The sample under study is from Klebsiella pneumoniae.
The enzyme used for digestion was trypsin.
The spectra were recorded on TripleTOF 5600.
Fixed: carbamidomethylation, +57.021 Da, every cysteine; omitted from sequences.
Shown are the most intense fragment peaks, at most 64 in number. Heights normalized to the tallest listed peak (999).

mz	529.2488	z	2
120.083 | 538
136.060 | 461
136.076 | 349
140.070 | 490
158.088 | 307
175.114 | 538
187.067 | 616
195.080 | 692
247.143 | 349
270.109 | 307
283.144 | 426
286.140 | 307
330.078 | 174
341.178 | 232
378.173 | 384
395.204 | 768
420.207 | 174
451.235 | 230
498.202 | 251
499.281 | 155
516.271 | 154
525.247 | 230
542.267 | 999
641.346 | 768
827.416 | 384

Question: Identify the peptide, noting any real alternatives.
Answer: ETGEVFYGR (99%)

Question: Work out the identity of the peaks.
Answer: 542.27 (y4), 395.20 (y3), 641.35 (y5), 120.08 (imm F), 378.17 (y3-NH3), 827.42 (y7), 136.08 (imm Y), 247.14 (int VF), 270.11 (b3-H2O), 286.14 (int GEV), 525.25 (y4-NH3)